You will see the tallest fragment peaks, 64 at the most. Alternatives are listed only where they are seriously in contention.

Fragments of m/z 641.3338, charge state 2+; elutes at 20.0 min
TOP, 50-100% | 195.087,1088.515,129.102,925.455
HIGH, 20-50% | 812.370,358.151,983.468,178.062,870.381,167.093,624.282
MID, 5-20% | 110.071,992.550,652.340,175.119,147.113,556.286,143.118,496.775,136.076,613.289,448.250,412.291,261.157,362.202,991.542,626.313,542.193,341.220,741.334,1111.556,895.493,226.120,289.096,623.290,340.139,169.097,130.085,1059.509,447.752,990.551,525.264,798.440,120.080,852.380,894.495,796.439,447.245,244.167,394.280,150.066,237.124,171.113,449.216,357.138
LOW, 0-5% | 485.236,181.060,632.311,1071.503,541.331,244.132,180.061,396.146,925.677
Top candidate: GLKLEDTYTNK [99%]
Modified residues: none
Molecular formula: C56H92N14O20
Theoretical neutral mass: 1280.6612 Da
Protein: Hydroxymethylglutaryl-CoA synthase, mitochondrial (HMGCS2, Q2KIE6)
Position in protein: 340-350
Taxon: Bos taurus
Precursor neutral mass: 1280.653 Da
Residues the ladder does not order: G1-L2
Fragment annotation:
y1	147.113
y2	261.157
y3	362.202
y4	525.264
y5	626.313
y6	741.334
y7	870.381
y8	983.468
y9	1111.556
y9(2+)	556.286
b2	171.113
b4	412.291
b5	541.331
y1-H2O	129.102
y1-NH3	130.085
y2-NH3	244.132
y7-H2O	852.380
b4-H2O	394.280
a2	143.118
imm Y	136.076
Further peaks fit a co-eluting peptide: GHYLC(cam)SVYGAR, 2+, precursor 641.80. Ions: y1 175.119, b2 195.087, b3 358.151, y6 652.340, y7 812.370, y8 925.455, y9 1088.515

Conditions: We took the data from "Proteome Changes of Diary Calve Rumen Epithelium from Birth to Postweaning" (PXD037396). Organism: Bos taurus. The sample was digested using trypsin. Fragmentation was carried out by HCD, with Q Exactive HF as the instrument.